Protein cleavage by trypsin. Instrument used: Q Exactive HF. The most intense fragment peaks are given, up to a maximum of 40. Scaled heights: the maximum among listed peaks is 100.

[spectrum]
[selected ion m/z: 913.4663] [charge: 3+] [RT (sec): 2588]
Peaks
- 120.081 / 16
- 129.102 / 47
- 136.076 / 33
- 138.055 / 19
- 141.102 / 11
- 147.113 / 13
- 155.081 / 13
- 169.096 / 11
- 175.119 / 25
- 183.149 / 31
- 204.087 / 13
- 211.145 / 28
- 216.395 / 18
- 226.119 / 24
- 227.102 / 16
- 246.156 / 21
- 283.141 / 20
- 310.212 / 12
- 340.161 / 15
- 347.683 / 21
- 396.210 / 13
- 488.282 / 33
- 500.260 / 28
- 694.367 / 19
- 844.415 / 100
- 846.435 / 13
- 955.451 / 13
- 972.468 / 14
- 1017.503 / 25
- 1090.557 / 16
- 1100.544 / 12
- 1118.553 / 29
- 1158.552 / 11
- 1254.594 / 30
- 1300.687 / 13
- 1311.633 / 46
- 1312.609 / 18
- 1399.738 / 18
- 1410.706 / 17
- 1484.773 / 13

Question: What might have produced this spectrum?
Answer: AQRGSPPPPETPIVGPGQQPGSDIEAR (prob. 0.99)

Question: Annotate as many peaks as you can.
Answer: 844.415 y8 | 1311.633 y13 | 488.282 y4 | 183.149 internal PI-CO | 1254.594 y12 | 1118.553 b11 | 211.145 internal PI | 500.260 b5 | 1017.503 b10 | 175.119 y1 | 226.119 internal QP | 246.156 y2 | 347.683 b7++ | 283.141 internal PGQ | 694.367 b7 | 1410.706 y14 | 227.102 internal PE | 1090.557 a11 | 340.161 internal GPGQ | 972.468 y9 | 396.210 b8++ | 1484.773 b15 | 955.451 y9-NH3 | 155.081 internal GP | 310.212 internal PIV | 1100.544 y10

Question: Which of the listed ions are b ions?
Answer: b5, b7, b8, b10, b11 and b15.

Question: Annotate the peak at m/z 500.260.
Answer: m/z 500.260, ion b5, the first 5 residues (AQRGS), charge 1+.

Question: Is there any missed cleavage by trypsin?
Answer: 1 left uncut: after R3.

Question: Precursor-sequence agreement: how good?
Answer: The error is -0.5 ppm, given a calculated m/z of 913.4667.